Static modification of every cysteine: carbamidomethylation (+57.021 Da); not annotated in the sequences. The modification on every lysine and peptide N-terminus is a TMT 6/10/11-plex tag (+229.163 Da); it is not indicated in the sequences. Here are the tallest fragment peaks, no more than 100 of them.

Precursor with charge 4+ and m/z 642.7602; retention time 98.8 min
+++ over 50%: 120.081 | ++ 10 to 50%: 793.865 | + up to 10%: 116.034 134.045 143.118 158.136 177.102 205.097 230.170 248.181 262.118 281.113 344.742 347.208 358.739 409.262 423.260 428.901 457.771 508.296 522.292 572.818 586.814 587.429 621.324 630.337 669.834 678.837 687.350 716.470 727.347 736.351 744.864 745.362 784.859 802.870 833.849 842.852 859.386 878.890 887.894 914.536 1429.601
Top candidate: KEES[Phospho]EES[Phospho]DDDMGFGLFD (prob. 0.99)
Monoisotopic mass: 2567.0106 Da
Mass error: +0.4 ppm
Backbone bonds with an ion: 5 of 16
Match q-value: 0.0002
Observed mass: 2567.012 Da
Fragment matches: 116.034 is y1-H2O, 120.081 is immonium F, 134.045 is y1, 177.102 is int GF-CO, 205.097 is int GF, 230.170 is tag ion, 262.118 is int GFG, 281.113 is y2, 358.739 is b2^2, 423.260 is b3^2, 457.771 is b4-H3PO4^2, 522.292 is b5-H3PO4^2, 586.814 is b6-H3PO4^2, 587.429 is b1, 716.470 is b2, 842.852 is b10-H3PO4^2, 914.536 is b4-H3PO4

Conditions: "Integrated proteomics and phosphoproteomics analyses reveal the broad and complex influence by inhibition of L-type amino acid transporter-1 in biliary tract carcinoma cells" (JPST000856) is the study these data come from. The biological material was derived from Homo sapiens. The sample: strain: KKU-100; material: biliary tract cancer cells; extract: IMAC phosphopeptide enrichment. The peptides result from digestion with trypsin. Instrument used: Q Exactive.